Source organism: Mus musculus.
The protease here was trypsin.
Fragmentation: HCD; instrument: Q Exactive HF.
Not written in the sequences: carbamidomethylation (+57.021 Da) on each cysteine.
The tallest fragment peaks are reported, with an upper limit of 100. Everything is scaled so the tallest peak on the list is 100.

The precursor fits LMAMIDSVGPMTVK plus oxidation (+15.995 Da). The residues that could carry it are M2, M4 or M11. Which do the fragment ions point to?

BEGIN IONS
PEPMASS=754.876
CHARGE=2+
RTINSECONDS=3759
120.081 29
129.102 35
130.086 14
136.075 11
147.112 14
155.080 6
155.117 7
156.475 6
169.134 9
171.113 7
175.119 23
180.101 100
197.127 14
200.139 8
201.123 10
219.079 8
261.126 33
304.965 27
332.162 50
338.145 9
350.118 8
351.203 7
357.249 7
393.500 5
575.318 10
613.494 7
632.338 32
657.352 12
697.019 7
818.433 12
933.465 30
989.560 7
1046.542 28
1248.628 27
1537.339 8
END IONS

LM[+15.9949]AMIDSVGPMTVK, modified at M2. The evidence from b2 at 261.126, b3 at 332.162 and y12 at 1248.628 fits M2 and not M4. Agreement with b2 at 261.126, b3 at 332.162 and y6 at 632.338 is found for M2 but not for M11.

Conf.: high, 99%
Fragment ions: {"332.162": "b3", "129.102": "y1-H2O", "261.126": "b2", "632.338": "y6", "933.465": "y9", "1046.542": "y10", "1248.628": "y12", "197.127": "b2-CH4SO", "147.112": "y1", "130.086": "y1-NH3", "818.433": "y8", "575.318": "y5", "350.118": "internal M[+15.9949]AM"}